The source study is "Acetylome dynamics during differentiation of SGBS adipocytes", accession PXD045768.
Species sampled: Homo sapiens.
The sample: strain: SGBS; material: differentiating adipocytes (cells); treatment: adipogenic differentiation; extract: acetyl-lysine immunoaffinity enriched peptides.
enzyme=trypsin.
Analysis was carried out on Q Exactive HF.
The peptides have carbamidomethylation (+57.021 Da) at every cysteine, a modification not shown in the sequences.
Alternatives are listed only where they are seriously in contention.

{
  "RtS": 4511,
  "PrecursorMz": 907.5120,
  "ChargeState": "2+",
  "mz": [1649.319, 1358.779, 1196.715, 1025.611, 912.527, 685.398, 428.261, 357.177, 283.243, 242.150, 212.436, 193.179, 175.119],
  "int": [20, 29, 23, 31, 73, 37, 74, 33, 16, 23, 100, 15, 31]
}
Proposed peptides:
* LQDVYK(+42.01)IGGIGTVPVGR | 99%
Mods: acetylation on K6 | Monoisotopic mass: 1813.0098 Da | Precursor mass error: -0.2 ppm | Matched intensity: 65% | Measured neutral mass: 1813.009 Da | Termini: one end was not made by the enzyme
Ion assignments: 175.119: y1, 242.150: b2, 357.177: b3, 428.261: y4, 685.398: y7, 912.527: y10, 1025.611: y11, 1358.779: y13